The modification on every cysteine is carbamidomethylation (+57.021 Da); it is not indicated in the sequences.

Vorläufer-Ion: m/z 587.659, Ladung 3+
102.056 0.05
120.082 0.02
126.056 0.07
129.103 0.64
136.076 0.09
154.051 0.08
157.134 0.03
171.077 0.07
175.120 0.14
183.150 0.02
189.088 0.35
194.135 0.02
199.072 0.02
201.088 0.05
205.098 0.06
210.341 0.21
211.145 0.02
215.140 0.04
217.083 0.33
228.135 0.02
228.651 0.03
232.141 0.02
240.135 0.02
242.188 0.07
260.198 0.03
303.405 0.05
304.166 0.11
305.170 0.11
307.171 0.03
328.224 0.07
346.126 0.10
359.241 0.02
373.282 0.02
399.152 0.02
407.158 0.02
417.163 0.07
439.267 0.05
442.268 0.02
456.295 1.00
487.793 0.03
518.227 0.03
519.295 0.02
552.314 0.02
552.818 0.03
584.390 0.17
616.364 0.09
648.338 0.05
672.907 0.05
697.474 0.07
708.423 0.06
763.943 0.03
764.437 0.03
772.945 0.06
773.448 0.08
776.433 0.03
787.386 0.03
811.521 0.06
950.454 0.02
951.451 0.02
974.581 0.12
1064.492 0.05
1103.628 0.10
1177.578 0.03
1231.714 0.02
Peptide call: SEEALKEYNLKPLAR, very high
Modifications: none
Calculated mass: 1759.9468 Da
Backbone bonds with an ion: 12 of 14
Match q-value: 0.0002
Protein match: HL08109p (Acaa, Q9VL70)
Position in protein: 266-280
Protein's organism: Drosophila melanogaster
Termini: one end was not made by the enzyme
Matched peaks: y1 = 175.120; y3 = 359.241; y4 = 456.295; y4(2+) = 228.651; y5 = 584.390; y6 = 697.474; y7 = 811.521; y8 = 974.581; y8(2+) = 487.793; y9 = 1103.628; y9(2+) = 552.314; y10 = 1231.714; y10(2+) = 616.364; y11(2+) = 672.907; y12(2+) = 708.423; y13(2+) = 772.945; b2 = 217.083; b3 = 346.126; b4 = 417.163; b7 = 787.386; b8 = 950.454; b9 = 1064.492; b10 = 1177.578; y4-NH3 = 439.267; y13-H2O(2+) = 763.943; y13-NH3(2+) = 764.437; b2-H2O = 199.072; b4-H2O = 399.152; a2 = 189.088; int(PL-CO) = 183.150; int(EA) = 201.088; int(PL) = 211.145; int(NL) = 228.135; int(LK) = 242.188; int(EYN) = 407.158; int(EALK) = 442.268; int(YNLK) = 519.295; imm(E) = 102.056; imm(Y) = 136.076; y13(2+) M+1 = 773.448; b8 M+1 = 951.451

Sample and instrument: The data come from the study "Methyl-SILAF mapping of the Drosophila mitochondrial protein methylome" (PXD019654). The sample was prepared from Drosophila melanogaster. Peptides were generated by digestion with trypsin. Precursor fragmentation: HCD.